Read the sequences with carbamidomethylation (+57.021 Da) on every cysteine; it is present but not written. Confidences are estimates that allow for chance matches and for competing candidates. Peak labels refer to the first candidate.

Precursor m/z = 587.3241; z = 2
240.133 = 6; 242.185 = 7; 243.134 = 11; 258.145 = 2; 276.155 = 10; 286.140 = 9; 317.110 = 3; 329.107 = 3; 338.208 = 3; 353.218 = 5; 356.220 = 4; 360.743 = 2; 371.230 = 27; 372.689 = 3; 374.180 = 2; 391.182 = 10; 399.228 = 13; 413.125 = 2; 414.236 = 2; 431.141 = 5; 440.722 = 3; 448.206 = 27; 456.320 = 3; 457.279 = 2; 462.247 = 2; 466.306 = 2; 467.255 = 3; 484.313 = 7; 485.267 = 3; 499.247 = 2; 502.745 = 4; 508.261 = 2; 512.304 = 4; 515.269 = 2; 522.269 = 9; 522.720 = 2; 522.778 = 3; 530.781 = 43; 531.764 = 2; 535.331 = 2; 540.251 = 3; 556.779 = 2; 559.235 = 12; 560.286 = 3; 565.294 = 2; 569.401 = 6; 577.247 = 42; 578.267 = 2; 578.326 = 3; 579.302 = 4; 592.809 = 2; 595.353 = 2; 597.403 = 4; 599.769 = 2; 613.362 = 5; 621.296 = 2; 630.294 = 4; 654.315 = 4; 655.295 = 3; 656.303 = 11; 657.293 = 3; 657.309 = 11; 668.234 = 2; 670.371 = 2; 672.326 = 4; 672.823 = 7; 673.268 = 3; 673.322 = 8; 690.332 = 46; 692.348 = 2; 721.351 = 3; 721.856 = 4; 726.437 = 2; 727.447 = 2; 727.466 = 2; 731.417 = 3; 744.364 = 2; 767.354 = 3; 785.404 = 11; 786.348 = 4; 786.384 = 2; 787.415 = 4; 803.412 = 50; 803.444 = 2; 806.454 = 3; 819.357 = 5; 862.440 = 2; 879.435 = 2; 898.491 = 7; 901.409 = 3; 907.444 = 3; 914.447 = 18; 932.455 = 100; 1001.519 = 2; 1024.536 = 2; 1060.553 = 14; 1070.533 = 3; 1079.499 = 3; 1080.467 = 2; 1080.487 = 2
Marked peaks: 242.185 = b_2, 243.134 = EL internal, 258.145 = y_2-H2O, 276.155 = y_2, 338.208 = ELL-H2O internal, 353.218 = b_3-H2O, 356.220 = ELL internal, 371.230 = b_3, 391.182 = y_3, 431.141 = EGDE internal, 448.206 = y_4, 456.320 = a_4, 466.306 = b_4-H2O, 484.313 = b_4, 522.269 = y_9-NH3++, 530.781 = y_9++, 559.235 = y_5-H2O, 569.401 = a_5, 577.247 = y_5, 578.326 = p-H2O++, 597.403 = b_5, 672.326 = y_6-H2O, 690.332 = y_6, 726.437 = b_6, 785.404 = y_7-H2O, 786.384 = y_7-NH3, 803.412 = y_7, 898.491 = b_8, 914.447 = y_8-H2O, 932.455 = y_8, 1060.553 = y_9
Candidate sequences: {"LKELLEGDEK": "very strong, 99%"}
PTMs: none
Chemical formula: C51H88N12O19
Intensity explained: 68%
Cleavages seen: 8 of 9
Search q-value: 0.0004
Precursor neutral mass: 1172.634 Da
Residues the ladder does not order: E9-K10

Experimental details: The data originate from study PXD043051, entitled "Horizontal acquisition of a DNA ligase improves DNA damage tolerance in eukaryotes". Source species: Adineta vaga. Experimental condition: material: whole animal soluble protein extract. Protease for the digest: trypsin. Instrument = timsTOF Pro.